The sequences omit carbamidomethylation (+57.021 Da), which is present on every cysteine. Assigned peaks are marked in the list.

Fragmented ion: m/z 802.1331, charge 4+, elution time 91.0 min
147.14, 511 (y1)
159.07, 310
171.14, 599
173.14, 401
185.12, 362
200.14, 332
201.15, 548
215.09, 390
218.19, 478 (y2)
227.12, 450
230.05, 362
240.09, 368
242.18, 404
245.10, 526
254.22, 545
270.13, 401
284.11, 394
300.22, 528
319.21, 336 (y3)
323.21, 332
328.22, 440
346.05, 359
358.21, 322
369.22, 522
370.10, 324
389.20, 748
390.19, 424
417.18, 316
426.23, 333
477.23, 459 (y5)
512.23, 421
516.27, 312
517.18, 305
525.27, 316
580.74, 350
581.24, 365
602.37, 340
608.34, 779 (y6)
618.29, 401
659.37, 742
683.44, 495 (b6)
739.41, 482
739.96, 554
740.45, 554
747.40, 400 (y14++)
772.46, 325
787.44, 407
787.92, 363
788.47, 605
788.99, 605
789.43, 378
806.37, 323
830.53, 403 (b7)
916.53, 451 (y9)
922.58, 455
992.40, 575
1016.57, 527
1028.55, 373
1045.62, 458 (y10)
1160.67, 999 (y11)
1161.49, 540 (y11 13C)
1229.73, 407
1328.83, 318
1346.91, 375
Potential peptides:
1. [Carbamyl]-KDPEGLFLQDNIVAEFSVDENGHMSATAK | 0.30

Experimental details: Cleavage enzyme: trypsin. Fragmented by HCD. Expect fragment mass errors of up to 0.5 m/z.